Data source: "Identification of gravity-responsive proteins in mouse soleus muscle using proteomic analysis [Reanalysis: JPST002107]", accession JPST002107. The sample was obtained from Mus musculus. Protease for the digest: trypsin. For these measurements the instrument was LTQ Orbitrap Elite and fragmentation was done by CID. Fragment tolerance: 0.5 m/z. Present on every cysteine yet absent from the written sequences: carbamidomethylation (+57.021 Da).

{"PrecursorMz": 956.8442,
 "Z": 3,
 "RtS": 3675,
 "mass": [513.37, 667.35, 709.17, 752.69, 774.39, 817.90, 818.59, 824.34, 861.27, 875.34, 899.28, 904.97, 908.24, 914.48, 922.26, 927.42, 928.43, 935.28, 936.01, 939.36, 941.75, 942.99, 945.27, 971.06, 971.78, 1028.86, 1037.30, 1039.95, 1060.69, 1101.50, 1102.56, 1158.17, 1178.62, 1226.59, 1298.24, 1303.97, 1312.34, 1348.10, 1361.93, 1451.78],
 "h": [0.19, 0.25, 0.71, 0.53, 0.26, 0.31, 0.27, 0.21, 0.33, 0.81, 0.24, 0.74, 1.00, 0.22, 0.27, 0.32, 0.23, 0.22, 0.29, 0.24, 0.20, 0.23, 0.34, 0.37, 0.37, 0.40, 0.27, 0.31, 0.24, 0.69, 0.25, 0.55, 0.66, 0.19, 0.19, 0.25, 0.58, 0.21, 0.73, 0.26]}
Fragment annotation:
513.37,y5
1060.69,y9
709.17,y12++ +LKD
1101.50,y18++
1158.17,y19++ +L
1226.59,y20++ +H
861.27,y21+++ +E
667.35,b6
1178.62,b19++
1312.34,b22++ +PGL
875.34,b22+++
1361.93,b23++ +V
908.24,b23+++
774.39,b13-H2O++
818.59,b20+++ or y20+++
904.97,b15++ or y15++
1303.97,y11 or b22-NH3++
Putative peptide: ASEEHLKQ(+0.98)HYIDLKDRPFFPGLVK (weak, 55%); else ASEEHLKQHYIDLKDR(+0.98)PFFPGLVK (very weak, 5%)
Same sequence; the site is what is uncertain.
Measured neutral mass: 2867.511 Da